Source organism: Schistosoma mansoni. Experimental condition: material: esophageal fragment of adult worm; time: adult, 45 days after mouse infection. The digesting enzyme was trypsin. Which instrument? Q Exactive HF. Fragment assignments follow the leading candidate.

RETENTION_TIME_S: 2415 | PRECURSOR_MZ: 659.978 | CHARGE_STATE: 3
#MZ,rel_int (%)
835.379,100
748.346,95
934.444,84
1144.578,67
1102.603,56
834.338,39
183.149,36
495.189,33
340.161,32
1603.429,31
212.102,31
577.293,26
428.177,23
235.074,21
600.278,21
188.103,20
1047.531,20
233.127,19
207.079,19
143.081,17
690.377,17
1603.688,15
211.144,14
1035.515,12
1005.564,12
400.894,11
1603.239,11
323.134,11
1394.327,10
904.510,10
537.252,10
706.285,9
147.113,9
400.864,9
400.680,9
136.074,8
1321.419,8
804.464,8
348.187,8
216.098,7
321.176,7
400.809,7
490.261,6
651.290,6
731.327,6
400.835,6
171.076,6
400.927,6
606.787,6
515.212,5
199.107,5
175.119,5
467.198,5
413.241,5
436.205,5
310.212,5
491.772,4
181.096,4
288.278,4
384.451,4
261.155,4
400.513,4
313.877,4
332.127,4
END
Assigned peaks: [(835.379, "y_8"), (748.346, "y_7"), (934.444, "y_9"), (1144.578, "y_11"), (834.338, "b_7"), (183.149, "internal-PI-CO"), (495.189, "b_4"), (340.161, "internal-PNQ"), (212.102, "internal-PN"), (428.177, "internal-PNTD"), (235.074, "b_2"), (600.278, "internal-PYPNQ"), (188.103, "internal-NT-CO"), (1047.531, "y_10"), (207.079, "a_2"), (211.144, "internal-PI"), (537.252, "y_5"), (706.285, "b_6"), (147.113, "y_1"), (136.074, "Y immonium"), (216.098, "internal-NT"), (321.176, "y_3"), (651.290, "y_6"), (171.076, "b_2-CH4SO"), (515.212, "internal-PNTDS"), (467.198, "a_4"), (436.205, "y_4"), (310.212, "internal-PIV"), (332.127, "b_3")]
Proposed sequence: M[Oxidation]SPYPNQPIVSPNTDSSK (secure)
Calculated mass: 1976.9150 Da; Explained intensity: 66%; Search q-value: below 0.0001; Organism: Schistosoma mansoni; Measured neutral mass: 1976.912 Da